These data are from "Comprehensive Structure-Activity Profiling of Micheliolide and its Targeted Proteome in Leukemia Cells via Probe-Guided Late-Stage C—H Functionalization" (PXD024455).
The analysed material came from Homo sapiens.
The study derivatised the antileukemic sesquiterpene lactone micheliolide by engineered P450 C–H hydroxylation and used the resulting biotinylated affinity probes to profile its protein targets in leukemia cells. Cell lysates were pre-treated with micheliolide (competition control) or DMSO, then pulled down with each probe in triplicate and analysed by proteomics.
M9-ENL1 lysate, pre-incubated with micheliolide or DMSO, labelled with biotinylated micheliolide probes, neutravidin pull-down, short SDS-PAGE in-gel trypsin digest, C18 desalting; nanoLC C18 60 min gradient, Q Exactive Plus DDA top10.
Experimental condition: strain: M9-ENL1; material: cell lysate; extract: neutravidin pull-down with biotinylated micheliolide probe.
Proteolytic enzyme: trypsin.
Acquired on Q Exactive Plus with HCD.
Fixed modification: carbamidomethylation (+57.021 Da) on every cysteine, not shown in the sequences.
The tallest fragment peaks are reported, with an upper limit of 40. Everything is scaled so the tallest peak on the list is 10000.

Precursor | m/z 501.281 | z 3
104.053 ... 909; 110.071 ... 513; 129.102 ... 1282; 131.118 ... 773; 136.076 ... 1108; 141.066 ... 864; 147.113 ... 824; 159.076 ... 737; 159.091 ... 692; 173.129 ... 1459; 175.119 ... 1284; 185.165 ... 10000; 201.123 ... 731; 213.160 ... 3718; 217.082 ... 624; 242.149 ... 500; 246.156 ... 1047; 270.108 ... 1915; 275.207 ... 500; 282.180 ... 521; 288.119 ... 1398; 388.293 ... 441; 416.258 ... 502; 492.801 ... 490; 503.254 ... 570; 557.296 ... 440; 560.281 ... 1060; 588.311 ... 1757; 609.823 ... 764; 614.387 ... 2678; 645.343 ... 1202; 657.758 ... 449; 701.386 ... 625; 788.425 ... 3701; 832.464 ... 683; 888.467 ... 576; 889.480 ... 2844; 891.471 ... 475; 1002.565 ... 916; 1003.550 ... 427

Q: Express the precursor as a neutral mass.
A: That works out to 1500.821 Da: (m/z − 1.00728) × 3.

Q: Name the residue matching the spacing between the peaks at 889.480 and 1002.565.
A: The peaks are 113.085 apart, matching leucine or isoleucine (L/I) with residue mass 113.084.

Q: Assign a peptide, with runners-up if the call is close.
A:
* VIASELGSMPELKK (prob. 0.99)

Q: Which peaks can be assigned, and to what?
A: 104.053: imm M, 129.102: y1-H2O+, 141.066: int AS-H2O, 147.113: y1+, 159.076: int AS, 185.165: a2+, 213.160: b2+, 217.082: int SE, 270.108: int ASE-H2O, 275.207: y2+, 288.119: int ASE, 388.293: y3+, 557.296: y10-H2O++, 609.823: y11++, 614.387: y5+, 645.343: y12++, 832.464: y7+, 889.480: y8+, 1002.565: y9+